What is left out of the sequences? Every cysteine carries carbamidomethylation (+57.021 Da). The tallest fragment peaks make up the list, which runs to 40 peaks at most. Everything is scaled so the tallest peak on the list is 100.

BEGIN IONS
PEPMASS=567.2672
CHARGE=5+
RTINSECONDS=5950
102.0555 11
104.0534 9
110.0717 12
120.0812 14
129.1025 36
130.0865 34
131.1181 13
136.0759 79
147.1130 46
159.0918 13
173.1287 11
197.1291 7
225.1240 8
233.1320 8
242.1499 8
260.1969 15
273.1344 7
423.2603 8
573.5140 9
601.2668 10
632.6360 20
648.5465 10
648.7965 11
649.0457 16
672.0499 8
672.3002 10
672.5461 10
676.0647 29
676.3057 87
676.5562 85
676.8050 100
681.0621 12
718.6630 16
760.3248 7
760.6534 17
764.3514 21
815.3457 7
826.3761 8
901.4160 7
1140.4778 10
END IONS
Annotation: 147.1130 [y1] | 260.1969 [y2] | 423.2603 [y3] | 901.4160 [y7] | 632.6360 [y15^3] | 718.6630 [y17^3] | 764.3514 [y18^3] | 826.3761 [y19^3] | 242.1499 [b2] | 129.1025 [y1-H2O] | 130.0865 [y1-NH3] | 225.1240 [b2-NH3] | 102.0555 [imm(E)] | 104.0534 [imm(M)] | 110.0717 [imm(H)] | 136.0759 [imm(Y)] | 159.0918 [imm(W)]
Sequences that fit:
* IQNWHEEHRGMLREDSMMEYLK | 90%
Modifications: none | Chemical formula: C121H186N36O37S3 | Calculated mass: 2831.2942 Da | Error: +1.9 ppm | Protein match: Radixin (RDX, P35241) | Protein positions: 172-193 | Species: Homo sapiens | Observed mass: 2831.300 Da

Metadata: Species sampled: Homo sapiens. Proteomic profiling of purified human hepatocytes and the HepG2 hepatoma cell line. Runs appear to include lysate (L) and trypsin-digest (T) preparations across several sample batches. Sample details: method: Q Exactive, LC-MS/MS. Proteins were cut into peptides with trypsin. Fragmented by HCD.